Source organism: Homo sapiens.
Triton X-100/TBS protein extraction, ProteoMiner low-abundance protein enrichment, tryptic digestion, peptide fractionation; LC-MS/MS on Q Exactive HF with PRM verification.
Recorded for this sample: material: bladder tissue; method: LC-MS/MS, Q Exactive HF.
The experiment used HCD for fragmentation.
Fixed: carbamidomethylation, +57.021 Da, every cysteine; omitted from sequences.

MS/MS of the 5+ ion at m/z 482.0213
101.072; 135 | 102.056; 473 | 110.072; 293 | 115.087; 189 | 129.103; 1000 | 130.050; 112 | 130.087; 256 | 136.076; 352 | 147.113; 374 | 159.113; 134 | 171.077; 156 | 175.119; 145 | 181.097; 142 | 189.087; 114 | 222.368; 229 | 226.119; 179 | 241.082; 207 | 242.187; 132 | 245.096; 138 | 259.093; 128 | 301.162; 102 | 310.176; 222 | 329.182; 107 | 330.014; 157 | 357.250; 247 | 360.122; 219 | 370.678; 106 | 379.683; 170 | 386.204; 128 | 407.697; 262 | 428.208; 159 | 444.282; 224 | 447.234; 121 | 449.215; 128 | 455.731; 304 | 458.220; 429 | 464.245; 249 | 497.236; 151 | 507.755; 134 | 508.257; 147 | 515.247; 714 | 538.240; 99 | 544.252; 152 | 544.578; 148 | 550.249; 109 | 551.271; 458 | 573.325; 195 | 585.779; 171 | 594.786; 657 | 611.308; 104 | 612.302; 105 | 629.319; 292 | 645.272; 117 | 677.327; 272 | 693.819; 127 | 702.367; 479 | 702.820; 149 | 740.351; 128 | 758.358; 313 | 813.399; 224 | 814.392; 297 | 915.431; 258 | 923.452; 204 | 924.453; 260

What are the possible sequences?
LKEEEEPM[Oxidation]DTSSVTHTEHYK
Probability correct: 99%

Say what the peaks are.
mz,ion
102.056,E immonium
110.072,H immonium
129.103,y1-18
130.087,y1-17
136.076,Y immonium
147.113,y1
171.077,internal TS-18
189.087,internal TS
241.082,internal EE-18
242.187,b2
245.096,internal PM[Oxidation]
259.093,internal EE
310.176,y2
360.122,internal PM[Oxidation]D
370.678,b6-18(2+)
379.683,b6(2+)
407.697,y6(2+)
428.208,b7(2+)
447.234,y3
449.215,y7-18(2+)
458.220,y7(2+)
507.755,y8(2+)
508.257,y8(2+)+i
550.249,y14(3+)
551.271,y9(2+)
585.779,y10-18(2+)
594.786,y10(2+)
611.308,b5-18
629.319,b5
677.327,y5
693.819,y12-18(2+)
702.820,y12(2+)
740.351,b6-18
758.358,b6
814.392,y6
915.431,y7